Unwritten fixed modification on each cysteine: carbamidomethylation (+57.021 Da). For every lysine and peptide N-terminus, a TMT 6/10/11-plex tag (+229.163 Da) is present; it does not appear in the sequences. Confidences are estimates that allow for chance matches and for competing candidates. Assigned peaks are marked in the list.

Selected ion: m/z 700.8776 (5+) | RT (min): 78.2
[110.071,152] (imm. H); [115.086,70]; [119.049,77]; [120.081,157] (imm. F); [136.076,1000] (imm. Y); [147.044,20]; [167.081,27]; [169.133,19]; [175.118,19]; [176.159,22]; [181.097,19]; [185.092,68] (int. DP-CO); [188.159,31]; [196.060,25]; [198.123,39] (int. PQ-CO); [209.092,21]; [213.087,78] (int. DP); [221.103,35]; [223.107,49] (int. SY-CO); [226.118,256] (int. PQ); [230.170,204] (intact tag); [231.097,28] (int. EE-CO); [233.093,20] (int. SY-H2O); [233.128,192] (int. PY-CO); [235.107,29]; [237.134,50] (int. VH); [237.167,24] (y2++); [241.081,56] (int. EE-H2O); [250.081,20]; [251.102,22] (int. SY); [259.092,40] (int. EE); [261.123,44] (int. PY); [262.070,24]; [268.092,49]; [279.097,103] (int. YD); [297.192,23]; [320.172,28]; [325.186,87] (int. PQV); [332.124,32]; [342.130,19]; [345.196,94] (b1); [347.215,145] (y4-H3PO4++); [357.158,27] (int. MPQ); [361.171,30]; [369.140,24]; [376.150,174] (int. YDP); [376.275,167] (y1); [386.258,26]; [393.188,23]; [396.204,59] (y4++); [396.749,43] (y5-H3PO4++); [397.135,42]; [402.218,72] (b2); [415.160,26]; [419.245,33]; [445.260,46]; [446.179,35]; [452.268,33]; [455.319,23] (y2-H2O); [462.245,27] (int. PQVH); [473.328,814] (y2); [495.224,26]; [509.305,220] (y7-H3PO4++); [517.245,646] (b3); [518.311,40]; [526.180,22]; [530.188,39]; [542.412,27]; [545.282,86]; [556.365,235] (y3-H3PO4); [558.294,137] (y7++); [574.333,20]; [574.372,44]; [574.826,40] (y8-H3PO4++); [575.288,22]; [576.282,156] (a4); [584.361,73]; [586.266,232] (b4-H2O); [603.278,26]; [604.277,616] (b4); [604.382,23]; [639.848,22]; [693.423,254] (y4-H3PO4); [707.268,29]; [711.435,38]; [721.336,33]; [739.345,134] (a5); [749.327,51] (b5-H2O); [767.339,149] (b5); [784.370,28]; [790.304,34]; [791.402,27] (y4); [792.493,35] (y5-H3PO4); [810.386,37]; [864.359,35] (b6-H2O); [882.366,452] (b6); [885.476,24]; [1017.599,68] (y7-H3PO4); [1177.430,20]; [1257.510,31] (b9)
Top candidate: DGDSYDPYDFS[Phospho]DT[Phospho]EEEMPQVHT[Phospho]PK
Assignment confidence: leaning
Could also be: DGDSYDPY[Phospho]DFS[Phospho]DTEEEMPQVHT[Phospho]PK - doubtful
These differ only in where the modification sits.
Organism: Homo sapiens; Observed mass: 3499.352 Da

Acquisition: The analysed material came from Homo sapiens. Recorded for this sample: strain: KKU-213; material: biliary tract cancer cells; extract: IMAC phosphopeptide enrichment. Enzyme used for proteolysis: trypsin. Measured on Q Exactive.